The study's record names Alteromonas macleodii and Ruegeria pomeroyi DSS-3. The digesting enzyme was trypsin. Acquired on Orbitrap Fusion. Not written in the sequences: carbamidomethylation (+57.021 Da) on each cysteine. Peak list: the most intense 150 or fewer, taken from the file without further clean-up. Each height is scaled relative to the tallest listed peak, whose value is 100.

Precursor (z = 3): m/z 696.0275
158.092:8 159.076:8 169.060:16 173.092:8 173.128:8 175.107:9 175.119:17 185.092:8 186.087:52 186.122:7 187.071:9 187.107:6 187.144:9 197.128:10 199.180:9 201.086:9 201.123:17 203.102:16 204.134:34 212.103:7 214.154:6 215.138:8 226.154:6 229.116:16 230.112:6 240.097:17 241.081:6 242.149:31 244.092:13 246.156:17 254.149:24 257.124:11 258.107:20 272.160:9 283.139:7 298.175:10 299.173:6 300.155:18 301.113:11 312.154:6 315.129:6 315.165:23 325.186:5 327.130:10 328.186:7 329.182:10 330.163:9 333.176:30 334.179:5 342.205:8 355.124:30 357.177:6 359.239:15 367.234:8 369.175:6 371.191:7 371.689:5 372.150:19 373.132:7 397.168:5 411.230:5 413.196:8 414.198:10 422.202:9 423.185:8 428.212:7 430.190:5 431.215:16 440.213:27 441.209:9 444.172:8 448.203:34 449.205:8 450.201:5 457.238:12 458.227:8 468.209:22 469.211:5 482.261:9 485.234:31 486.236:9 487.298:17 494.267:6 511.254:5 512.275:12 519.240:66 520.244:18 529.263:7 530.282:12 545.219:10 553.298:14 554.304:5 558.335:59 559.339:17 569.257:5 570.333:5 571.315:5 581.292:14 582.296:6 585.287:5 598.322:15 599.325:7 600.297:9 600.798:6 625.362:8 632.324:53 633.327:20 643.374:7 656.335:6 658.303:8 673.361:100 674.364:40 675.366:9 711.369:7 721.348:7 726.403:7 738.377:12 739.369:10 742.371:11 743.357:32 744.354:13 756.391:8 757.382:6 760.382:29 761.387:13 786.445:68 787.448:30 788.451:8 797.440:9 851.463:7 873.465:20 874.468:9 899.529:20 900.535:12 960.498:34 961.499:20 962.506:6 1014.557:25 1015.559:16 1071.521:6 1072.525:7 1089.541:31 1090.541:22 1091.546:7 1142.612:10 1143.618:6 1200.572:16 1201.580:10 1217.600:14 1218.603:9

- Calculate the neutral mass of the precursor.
  M = (m/z − 1.00728) × 3 = 2085.061 Da.

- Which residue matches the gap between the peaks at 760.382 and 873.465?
  The gap comes to 113.083. The residue that fits is leucine or isoleucine (L/I), residue mass 113.084.

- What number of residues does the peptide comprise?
  Number of residues: 20.

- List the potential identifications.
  {"ANADLIGTIQESLQIADEGK": "99%"}

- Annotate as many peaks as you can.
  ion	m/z
y2	204.13
y3	333.18
y4	448.20
y5	519.24
y6	632.32
y7	760.38
y8	873.47
y9	960.50
y10	1089.54
y11	1217.60
b2	186.09
b3	257.12
b4	372.15
b5	485.23
b6	598.32
b8	756.39
y2-H2O	186.12
y2-NH3	187.11
y3-H2O	315.17
y4-H2O	430.19
y7-H2O	742.37
y7-NH3	743.36
y10-H2O	1071.52
y11-NH3	1200.57
y11-H2O(2+)	600.30
b2-NH3	169.06
b3-NH3	240.10
b4-NH3	355.12
b5-NH3	468.21
b6-NH3	581.29
b8-H2O	738.38
b9-H2O	851.46
a2	158.09
a5	457.24
internal GT	159.08
internal SL-CO	173.13
internal AD	187.07
internal TI-CO	187.14
internal TI-H2O	197.13
internal SL	201.12
internal IQ-CO	214.15
internal TI	215.14
internal DL	229.12
internal QE-CO	230.11
internal IQ	242.15
internal IGT-H2O	254.15
internal QE	258.11
internal IGT	272.16
internal ADL	300.16
internal NAD	301.11
internal ESL-H2O	312.15
internal SLQ	329.18
internal ESL	330.16
internal DLI	342.21
internal IQE	371.19
internal ADEG	373.13
internal NADL	414.20
internal QIAD	428.21
internal IQES	458.23
y3+i	334.18
y4+i	449.21
b5-NH3+i	469.21
b5+i	486.24
y5+i	520.24
b6-NH3+i	582.30
b6+i	599.33
y11-H2O(2+)+i	600.80
y6+i	633.33
y7-NH3+i	744.35
y7+i	761.39
y8+i	874.47
y9+i	961.50
y9+2i	962.51
y10-H2O+i	1072.53
y10+i	1090.54
y10+2i	1091.55
y11-NH3+i	1201.58
y11+i	1218.60
Probable co-eluting peptide: TTLDVLTAEQDLLDAQLAR [z=3] - y1 175.12, b2 203.10, y2 246.16, y3 359.24, b4 431.22, y4 487.30, b5 530.28, y5 558.34, y6 673.36, y7 786.45, y8 899.53, y9 1014.56, y10 1142.61